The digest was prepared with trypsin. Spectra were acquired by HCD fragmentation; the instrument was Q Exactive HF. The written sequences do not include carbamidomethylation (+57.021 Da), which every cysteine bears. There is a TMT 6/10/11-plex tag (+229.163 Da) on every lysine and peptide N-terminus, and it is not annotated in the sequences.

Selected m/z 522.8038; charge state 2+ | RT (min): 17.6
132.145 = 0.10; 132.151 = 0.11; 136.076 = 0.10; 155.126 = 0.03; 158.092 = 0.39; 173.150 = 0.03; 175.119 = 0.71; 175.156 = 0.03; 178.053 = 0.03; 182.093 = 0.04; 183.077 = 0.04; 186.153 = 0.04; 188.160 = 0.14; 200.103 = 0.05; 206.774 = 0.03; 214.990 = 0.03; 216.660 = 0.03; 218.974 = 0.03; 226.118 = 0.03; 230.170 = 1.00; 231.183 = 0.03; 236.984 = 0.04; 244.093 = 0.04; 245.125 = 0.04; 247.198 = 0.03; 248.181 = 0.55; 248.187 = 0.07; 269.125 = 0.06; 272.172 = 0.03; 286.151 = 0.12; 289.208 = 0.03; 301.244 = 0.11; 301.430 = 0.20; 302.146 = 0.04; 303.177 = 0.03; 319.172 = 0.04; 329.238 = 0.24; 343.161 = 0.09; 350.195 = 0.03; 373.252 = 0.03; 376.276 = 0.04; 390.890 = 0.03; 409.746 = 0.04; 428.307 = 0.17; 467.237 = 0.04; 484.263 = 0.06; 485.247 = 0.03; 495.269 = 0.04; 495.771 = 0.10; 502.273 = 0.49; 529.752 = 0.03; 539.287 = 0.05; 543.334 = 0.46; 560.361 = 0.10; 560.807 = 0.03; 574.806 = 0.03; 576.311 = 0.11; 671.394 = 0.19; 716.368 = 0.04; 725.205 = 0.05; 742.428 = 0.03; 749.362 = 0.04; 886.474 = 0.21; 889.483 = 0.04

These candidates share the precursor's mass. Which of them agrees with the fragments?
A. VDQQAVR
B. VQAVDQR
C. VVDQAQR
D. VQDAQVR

Which one? C, VVDQAQR. Match counts for b and y ions: 3 for A, 5 for B, 9 for C and 3 for D.

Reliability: very strong, 99%
Annotation: 158.092: y1-NH3 | 175.119: y1 | 200.103: internal QA | 230.170: tag ion | 244.093: internal DQ | 286.151: y2-NH3 | 301.244: a1 | 303.177: y2 | 329.238: b1 | 343.161: internal VDQ | 428.307: b2 | 484.263: y4-H2O | 485.247: y4-NH3 | 502.273: y4 | 543.334: b3 | 671.394: b4 | 716.368: y6 | 742.428: b5